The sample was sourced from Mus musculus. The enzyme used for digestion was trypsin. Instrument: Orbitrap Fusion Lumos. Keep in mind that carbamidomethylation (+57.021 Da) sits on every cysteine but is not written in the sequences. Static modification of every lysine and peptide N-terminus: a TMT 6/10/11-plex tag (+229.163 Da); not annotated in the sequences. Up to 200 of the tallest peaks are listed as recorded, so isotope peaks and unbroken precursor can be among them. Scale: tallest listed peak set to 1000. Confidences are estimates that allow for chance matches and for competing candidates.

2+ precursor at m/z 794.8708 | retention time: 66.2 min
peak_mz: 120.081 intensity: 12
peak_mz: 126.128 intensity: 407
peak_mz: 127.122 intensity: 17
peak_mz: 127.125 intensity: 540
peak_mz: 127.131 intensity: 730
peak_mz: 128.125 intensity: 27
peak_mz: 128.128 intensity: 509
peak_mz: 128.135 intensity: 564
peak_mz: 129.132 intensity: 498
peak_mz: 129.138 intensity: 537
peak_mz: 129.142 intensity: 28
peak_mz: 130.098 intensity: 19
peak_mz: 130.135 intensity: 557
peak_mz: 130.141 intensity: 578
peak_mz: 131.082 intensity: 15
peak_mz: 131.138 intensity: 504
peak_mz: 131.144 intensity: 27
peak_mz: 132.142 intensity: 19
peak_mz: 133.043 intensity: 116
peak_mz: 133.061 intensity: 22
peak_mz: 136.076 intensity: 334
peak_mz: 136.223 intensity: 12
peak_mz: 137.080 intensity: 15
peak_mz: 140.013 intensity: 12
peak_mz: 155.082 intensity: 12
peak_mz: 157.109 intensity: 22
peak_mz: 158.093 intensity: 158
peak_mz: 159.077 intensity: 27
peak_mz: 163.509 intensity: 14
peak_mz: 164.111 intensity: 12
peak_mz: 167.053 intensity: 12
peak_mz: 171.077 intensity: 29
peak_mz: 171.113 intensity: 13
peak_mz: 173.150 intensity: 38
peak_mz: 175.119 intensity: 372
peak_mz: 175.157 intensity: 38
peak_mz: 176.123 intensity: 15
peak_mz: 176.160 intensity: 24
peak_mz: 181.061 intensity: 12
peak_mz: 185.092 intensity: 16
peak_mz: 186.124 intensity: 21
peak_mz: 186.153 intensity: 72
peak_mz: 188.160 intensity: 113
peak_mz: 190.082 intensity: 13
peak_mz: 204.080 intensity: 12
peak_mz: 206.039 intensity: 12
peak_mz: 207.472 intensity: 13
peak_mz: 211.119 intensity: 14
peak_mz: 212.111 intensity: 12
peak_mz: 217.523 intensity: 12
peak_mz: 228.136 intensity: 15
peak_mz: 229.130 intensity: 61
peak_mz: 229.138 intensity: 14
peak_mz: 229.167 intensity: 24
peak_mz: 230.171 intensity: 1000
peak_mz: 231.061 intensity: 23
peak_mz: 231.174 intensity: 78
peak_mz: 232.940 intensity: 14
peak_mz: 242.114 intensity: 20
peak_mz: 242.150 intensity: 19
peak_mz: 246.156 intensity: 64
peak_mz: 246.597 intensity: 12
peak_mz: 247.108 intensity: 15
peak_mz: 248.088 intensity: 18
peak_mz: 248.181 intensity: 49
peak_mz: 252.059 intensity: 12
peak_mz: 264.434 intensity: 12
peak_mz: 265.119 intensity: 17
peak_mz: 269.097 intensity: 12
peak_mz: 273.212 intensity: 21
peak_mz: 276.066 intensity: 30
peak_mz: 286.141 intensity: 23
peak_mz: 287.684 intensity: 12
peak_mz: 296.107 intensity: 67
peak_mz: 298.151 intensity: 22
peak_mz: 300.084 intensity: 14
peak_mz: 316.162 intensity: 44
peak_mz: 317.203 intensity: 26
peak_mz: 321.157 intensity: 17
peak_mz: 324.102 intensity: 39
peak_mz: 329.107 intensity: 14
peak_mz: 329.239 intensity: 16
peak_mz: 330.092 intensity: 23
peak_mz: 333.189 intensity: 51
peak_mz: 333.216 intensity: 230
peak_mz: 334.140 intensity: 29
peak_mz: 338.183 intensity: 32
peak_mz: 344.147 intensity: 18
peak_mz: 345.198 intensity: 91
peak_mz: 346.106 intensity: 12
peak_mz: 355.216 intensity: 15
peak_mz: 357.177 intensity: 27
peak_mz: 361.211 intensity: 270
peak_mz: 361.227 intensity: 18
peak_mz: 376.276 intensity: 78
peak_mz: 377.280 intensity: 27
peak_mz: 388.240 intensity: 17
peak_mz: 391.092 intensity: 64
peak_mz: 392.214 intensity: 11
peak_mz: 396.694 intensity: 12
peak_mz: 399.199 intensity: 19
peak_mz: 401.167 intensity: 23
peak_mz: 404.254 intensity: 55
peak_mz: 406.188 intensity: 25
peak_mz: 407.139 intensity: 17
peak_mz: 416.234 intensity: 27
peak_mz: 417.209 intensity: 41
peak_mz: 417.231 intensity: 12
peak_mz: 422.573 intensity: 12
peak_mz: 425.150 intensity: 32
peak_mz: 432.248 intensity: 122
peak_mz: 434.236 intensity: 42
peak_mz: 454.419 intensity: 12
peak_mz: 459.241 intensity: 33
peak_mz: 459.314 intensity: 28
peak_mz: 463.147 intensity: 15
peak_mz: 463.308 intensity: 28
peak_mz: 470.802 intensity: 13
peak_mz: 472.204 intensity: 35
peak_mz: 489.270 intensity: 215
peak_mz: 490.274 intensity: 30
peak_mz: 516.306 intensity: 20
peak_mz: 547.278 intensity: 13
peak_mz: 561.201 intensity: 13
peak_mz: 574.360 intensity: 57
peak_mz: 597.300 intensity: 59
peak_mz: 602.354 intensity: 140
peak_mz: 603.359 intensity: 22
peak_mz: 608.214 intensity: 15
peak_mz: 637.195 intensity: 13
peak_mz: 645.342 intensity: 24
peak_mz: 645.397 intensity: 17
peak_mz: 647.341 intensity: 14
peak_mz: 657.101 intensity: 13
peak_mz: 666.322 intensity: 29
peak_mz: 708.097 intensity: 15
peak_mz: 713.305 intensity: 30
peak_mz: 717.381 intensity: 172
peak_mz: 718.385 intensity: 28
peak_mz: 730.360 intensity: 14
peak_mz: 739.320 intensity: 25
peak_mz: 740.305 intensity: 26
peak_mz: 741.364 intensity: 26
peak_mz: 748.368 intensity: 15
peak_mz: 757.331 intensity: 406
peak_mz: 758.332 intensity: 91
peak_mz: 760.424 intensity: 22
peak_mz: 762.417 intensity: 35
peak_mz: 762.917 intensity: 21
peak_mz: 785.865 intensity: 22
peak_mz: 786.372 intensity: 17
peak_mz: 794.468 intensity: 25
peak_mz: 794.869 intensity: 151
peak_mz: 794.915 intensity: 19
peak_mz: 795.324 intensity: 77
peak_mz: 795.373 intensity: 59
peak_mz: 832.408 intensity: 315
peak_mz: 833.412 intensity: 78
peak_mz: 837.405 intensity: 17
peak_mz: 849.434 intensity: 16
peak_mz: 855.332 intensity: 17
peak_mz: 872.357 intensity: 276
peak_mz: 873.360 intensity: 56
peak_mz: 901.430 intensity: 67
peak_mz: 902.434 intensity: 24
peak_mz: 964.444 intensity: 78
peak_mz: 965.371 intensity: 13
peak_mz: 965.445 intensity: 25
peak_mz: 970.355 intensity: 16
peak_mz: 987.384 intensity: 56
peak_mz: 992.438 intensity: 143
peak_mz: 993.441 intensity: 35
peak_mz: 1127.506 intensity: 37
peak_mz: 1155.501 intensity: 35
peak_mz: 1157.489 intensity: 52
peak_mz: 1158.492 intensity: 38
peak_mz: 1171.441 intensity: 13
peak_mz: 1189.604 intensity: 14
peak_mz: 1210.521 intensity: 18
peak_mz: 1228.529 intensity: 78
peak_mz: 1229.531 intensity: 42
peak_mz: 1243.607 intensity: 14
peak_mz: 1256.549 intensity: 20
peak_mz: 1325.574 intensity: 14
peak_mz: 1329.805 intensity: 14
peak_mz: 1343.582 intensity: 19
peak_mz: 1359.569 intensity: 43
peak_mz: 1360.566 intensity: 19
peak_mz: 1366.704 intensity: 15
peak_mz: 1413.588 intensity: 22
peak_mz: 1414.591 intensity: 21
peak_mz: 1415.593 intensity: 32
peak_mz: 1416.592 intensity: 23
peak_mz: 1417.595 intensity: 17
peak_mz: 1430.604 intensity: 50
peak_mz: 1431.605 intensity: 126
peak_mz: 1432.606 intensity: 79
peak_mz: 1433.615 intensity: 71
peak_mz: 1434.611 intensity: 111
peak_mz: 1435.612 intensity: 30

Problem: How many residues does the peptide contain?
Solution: Residues: 12.

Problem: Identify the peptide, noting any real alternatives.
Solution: MAGIDDCYTSAR (99%)

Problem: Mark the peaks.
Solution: reporter 126.128; reporter 127.122; reporter 127.125; reporter 127.131; reporter 128.125; reporter 128.128; reporter 128.135; reporter 129.132; reporter 129.138; reporter 129.142; reporter 130.135; reporter 130.141; int. SA-CO 131.082; reporter 131.138; reporter 131.144; reporter isotope 132.142; imm. C(cam) 133.043; imm. Y 136.076; imm. Y isotope 137.080; y1-H2O+ 157.109; y1-NH3+ 158.093; int. SA 159.077; int. GI 171.113; y1+ 175.119; y1+ isotope 176.123; y2-NH3+ 229.130; intact tag 230.171; int. DD 231.061; intact tag isotope 231.174; int. AGI 242.150; y2+ 246.156; int. YT-H2O 247.108; int. YT 265.119; int. DC 276.066; int. GID 286.141; int. CY-CO 296.107; y3-NH3+ 316.162; int. CY 324.102; y3+ 333.189; a1+ 333.216; int. IDD 344.147; int. AGID 357.177; b1+ 361.211; int. DDC 391.092; int. GIDD 401.167; a2+ 404.254; int. CYT-H2O 407.139; y4-NH3+ 417.209; int. CYT 425.150; b2+ 432.248; y4+ 434.236; b3+ 489.270; b3+ isotope 490.274; a4+ 574.360; y5+ 597.300; b4+ 602.354; b4+ isotope 603.359; b5+ 717.381; b5+ isotope 718.385; y6-H2O+ 739.320; y6-NH3+ 740.305; y6+ 757.331; y6+ isotope 758.332; precursor-H2O++ 785.865; precursor-H2O++ isotope 786.372; precursor++ 794.869; precursor++ isotope 795.373; b6+ 832.408; b6+ isotope 833.412; y7-NH3+ 855.332; y7+ 872.357; y7+ isotope 873.360; a7+ 964.444; a7+ isotope 965.445; y8-NH3+ 970.355; y8+ 987.384; b7+ 992.438; b7+ isotope 993.441; a8+ 1127.506; b8+ 1155.501; y10+ 1157.489; y10+ isotope 1158.492; y11-H2O+ 1210.521; y11+ 1228.529; y11+ isotope 1229.531; b9+ 1256.549; b10-H2O+ 1325.574; b10+ 1343.582